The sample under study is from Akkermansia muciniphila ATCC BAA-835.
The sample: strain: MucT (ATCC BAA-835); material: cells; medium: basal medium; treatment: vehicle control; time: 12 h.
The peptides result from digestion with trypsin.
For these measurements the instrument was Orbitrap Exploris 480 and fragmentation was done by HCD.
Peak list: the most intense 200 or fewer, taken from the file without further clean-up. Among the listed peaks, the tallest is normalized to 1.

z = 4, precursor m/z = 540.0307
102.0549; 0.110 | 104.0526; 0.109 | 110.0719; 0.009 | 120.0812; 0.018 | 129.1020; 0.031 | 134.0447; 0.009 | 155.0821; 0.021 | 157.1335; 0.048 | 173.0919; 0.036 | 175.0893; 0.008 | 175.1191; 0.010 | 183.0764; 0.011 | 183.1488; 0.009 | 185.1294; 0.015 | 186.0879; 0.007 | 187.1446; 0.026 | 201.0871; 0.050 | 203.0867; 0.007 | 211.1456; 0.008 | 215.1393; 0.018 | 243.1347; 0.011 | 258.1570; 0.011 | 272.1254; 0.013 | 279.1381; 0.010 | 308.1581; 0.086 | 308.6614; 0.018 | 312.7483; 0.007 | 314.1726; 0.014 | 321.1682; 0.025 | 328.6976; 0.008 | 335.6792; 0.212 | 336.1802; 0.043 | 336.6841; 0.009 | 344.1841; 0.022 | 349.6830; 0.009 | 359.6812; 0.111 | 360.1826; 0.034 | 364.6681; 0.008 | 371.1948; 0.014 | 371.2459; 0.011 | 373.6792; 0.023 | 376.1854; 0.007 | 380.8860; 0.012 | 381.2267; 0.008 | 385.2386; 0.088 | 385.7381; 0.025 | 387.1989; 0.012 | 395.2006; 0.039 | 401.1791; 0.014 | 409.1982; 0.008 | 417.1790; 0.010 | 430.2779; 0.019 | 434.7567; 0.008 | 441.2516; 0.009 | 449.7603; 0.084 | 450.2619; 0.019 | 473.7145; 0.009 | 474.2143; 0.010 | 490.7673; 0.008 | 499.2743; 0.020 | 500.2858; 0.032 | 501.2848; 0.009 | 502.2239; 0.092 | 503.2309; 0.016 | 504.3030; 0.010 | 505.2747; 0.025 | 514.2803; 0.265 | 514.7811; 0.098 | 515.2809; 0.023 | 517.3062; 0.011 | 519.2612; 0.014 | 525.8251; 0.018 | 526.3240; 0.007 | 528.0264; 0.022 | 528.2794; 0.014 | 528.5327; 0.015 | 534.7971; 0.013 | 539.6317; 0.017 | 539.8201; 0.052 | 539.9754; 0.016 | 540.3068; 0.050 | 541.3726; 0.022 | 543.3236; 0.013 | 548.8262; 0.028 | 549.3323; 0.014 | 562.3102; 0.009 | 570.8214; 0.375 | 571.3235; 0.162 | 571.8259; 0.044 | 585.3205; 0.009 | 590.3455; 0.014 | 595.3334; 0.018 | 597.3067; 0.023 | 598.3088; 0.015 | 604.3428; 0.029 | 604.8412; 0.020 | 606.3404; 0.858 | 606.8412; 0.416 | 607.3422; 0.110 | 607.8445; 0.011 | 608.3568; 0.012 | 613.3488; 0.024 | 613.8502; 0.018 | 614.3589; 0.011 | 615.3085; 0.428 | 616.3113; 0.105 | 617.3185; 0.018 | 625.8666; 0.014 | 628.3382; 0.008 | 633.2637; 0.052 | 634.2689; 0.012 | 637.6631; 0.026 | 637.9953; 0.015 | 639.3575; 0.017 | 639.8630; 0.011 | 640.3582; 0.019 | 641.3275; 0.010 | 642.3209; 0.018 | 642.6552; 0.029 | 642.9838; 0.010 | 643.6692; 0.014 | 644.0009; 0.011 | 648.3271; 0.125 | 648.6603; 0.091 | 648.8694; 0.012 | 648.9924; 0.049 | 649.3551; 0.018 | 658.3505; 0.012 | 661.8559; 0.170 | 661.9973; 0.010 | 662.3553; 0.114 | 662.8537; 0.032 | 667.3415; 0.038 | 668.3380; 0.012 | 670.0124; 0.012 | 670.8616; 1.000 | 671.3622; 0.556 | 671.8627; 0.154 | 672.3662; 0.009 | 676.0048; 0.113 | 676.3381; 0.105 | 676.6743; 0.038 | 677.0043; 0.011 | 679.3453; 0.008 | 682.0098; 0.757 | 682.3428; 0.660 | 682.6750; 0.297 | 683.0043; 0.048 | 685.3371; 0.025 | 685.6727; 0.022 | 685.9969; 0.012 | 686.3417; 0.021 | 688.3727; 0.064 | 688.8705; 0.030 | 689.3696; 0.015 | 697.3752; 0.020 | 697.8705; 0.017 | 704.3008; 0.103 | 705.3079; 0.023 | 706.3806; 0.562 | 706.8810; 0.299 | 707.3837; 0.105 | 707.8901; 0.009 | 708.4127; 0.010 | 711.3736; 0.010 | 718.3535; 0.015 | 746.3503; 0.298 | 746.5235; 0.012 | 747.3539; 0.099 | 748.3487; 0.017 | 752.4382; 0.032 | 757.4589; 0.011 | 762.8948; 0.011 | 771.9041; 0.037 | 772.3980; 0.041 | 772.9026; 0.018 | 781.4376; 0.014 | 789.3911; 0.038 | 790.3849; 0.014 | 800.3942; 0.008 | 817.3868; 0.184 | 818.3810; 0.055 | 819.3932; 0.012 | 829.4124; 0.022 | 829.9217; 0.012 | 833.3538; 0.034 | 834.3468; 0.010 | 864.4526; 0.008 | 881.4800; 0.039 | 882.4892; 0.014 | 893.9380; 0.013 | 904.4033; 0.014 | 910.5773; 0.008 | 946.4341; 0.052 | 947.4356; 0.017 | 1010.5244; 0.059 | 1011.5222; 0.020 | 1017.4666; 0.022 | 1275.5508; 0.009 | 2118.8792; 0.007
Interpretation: ITREDMAEAIEELRRPLD, 0.99
Monoisotopic mass: 2156.0896 Da
Error: +1.9 ppm
Explained intensity: 81%
Bond coverage: 17 of 17
Protein's organism: Akkermansia muciniphila
Measured neutral mass: 2156.094 Da
Labelled peaks: E immonium = 102.0549, M immonium = 104.0526, y1+ = 134.0447, int(AI-CO) = 157.1335, int(AE-CO) = 173.0919, int(MA-CO) = 175.0893, int(AE-H2O) = 183.0764, int(PL-CO) = 183.1488, int(AI) = 185.1294, a2+ = 187.1446, int(AE) = 201.0871, int(MA) = 203.0867, int(PL) = 211.1456, b2+ = 215.1393, int(IE) = 243.1347, int(TR) = 258.1570, int(AEA) = 272.1254, b5++ = 308.1581, b5++ 13C = 308.6614, int(EAI) = 314.1726, y5++ = 328.6976, y3+ = 344.1841, b6++ = 373.6792, y9+++ = 380.8860, y6++ = 385.2386, y6++ 13C = 385.7381, int(TRE) = 387.1989, int(RED) = 401.1791, b7++ = 409.1982, y7-NH3++ = 441.2516, y7++ = 449.7603, y7++ 13C = 450.2619, b8++ = 473.7145, b8++ 13C = 474.2143, b4+ = 500.2858, b4+ 13C = 501.2848, int(TRED) = 502.2239, int(TRED) 13C = 503.2309, y8-H2O++ = 505.2747, y8++ = 514.2803, y8++ 13C = 514.7811, y8++ 13C2 = 515.2809, int(EELR) = 528.2794, y9-NH3++ = 562.3102, y9++ = 570.8214, y9++ 13C = 571.3235, y9++ 13C2 = 571.8259, b5-H2O+ = 597.3067, b5-H2O+ 13C = 598.3088, y10++ = 606.3404, y10++ 13C = 606.8412, y10++ 13C2 = 607.3422, y10++ 13C3 = 607.8445, b5+ = 615.3085, b5+ 13C = 616.3113, b5+ 13C2 = 617.3185, b16+++ = 637.6631, b16+++ 13C = 637.9953, y5-NH3+ = 639.3575, y16+++ = 648.3271, y16+++ 13C = 648.6603, y16+++ 13C2 = 648.9924, y11-H2O++ = 661.8559, y11-H2O++ 13C = 662.3553, y11-H2O++ 13C2 = 662.8537, y11++ = 670.8616, y11++ 13C = 671.3622, y11++ 13C2 = 671.8627, y11++ 13C3 = 672.3662, y17+++ = 682.0098, y17+++ 13C = 682.3428, y17+++ 13C2 = 682.6750, y17+++ 13C3 = 683.0043, y12-H2O++ = 697.3752, y12-H2O++ 13C = 697.8705, y12++ = 706.3806, y12++ 13C = 706.8810, y12++ 13C2 = 707.3837, y12++ 13C3 = 707.8901, a6+ = 718.3535, b6+ = 746.3503, b6+ 13C = 747.3539, y6-NH3+ = 752.4382, y13-H2O++ = 762.8948, y13++ = 771.9041, a7+ = 789.3911, b7+ = 817.3868, b14++ = 829.4124, y7-NH3+ = 881.4800, y7-NH3+ 13C = 882.4892, y15++ = 893.9380, b8+ = 946.4341, b8+ 13C = 947.4356, y8-NH3+ = 1010.5244, y8-NH3+ 13C = 1011.5222, b9+ = 1017.4666